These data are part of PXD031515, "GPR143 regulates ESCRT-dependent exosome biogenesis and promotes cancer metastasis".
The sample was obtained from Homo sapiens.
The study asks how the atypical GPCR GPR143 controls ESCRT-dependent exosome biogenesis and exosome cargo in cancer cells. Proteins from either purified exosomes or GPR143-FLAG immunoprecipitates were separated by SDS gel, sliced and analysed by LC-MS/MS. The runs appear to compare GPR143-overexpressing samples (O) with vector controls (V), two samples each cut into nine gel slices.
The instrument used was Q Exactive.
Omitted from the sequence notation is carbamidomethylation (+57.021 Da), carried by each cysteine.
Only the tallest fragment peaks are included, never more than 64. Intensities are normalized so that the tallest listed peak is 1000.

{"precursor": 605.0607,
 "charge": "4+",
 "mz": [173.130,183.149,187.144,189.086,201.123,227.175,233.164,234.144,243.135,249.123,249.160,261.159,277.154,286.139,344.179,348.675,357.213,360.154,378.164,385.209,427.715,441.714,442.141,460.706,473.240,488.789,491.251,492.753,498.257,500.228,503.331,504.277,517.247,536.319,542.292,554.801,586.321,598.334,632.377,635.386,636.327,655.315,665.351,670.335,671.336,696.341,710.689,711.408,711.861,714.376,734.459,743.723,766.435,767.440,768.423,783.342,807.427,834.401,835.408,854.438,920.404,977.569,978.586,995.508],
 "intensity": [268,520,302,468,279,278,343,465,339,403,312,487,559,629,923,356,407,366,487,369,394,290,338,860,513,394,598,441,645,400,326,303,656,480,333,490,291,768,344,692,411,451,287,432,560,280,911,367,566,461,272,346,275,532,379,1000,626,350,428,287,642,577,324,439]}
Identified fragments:
m/z 783.342: y7
m/z 710.689: y17^3+
m/z 460.706: y8^2+
m/z 517.247: y9^2+
m/z 498.257: b8^2+
m/z 920.404: y8
m/z 711.861: y12^2+
m/z 554.801: b9^2+
m/z 189.086: b2
m/z 234.144: y2
m/z 655.315: y11^2+
m/z 995.508: b8
m/z 636.327: b10^2+
m/z 348.675: b6^2+
m/z 743.723: y18^3+
m/z 441.714: b7^2+
m/z 696.341: b6
Best hit: STVHRDWLLYIIHGFCGQSK [99%]
Cleavages seen: 11 of 19 | Protein match: Polyphosphoinositide phosphatase (FIG4, Q92562) | Protein positions: 240-259 | Organism: Homo sapiens | Precursor neutral mass: 2416.214 Da